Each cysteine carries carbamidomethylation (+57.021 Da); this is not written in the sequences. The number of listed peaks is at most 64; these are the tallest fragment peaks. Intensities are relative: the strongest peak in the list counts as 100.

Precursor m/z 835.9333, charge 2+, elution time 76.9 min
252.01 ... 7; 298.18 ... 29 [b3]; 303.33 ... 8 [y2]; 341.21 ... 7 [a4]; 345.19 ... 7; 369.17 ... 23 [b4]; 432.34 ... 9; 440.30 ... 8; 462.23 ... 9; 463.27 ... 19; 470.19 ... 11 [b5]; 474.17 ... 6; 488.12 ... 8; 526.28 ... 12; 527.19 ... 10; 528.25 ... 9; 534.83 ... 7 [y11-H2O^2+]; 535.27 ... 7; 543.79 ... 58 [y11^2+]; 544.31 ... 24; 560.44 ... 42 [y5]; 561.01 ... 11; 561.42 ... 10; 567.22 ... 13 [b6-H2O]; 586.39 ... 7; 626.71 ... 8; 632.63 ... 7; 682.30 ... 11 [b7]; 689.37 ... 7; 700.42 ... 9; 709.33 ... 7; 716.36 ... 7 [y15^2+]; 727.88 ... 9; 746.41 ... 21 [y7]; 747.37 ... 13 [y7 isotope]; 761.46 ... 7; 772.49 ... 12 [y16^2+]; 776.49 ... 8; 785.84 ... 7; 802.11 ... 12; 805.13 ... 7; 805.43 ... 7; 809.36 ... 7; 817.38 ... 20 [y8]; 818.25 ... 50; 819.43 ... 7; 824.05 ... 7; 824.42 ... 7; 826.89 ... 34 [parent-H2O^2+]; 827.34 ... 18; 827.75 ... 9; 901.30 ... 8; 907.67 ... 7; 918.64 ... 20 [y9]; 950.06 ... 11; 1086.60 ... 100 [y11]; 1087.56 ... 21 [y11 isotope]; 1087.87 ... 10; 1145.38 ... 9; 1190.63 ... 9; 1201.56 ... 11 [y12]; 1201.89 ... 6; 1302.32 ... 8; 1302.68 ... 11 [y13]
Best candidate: [Formyl]-VLGATDPATAADGSLRK
Estimated confidence: probable, 90%
Elemental formula: C70H119N21O26 | Calculated monoisotopic mass: 1669.8635 Da | Error: -6.9 ppm | Matched intensity: 53% | Bonds covered: 12 of 16 | Species: Prymnesium parvum | Precursor neutral mass: 1669.852 Da

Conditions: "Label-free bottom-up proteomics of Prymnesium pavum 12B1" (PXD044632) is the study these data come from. Derived from Prymnesium parvum. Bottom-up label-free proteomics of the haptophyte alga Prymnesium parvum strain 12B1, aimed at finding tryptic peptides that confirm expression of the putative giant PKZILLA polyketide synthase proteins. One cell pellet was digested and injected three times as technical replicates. Sample conditions: strain: 12B1; material: lyophilized cell pellet; extract: tryptic peptides (urea/SDS lysate). Protease: trypsin. Setup: Orbitrap Fusion, CID. Fragment masses are of low resolution, good to about 0.5 m/z.